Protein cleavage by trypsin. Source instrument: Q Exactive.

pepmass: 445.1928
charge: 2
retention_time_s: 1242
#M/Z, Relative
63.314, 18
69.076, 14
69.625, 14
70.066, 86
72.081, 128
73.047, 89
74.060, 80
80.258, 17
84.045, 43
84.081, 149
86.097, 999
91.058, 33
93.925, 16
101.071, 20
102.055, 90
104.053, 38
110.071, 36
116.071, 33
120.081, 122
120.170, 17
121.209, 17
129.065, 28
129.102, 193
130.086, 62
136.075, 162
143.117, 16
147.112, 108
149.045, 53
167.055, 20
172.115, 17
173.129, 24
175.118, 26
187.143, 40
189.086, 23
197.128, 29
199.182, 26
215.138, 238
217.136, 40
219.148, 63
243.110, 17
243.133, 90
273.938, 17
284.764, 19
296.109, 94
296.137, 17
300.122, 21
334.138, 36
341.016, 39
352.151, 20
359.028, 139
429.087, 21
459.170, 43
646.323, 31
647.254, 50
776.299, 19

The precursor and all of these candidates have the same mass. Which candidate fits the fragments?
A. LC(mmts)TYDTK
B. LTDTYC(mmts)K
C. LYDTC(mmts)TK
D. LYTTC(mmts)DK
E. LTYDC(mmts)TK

The peptide is LTDTYC(mmts)K (B). Matched ions (b and y): 2 for A, 5 for B, 2 for C, 2 for D and 3 for E.

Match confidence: 98%
Explained peaks: imm(T) = 74.060; imm(K-NH3) = 84.081; imm(L/I) = 86.097; y1-H2O+ = 129.102; y1-NH3+ = 130.086; imm(Y) = 136.075; y1+ = 147.112; a2+ = 187.143; b2-H2O+ = 197.128; b2+ = 215.138; y2+ = 296.109; y3+ = 459.170; y6+ = 776.299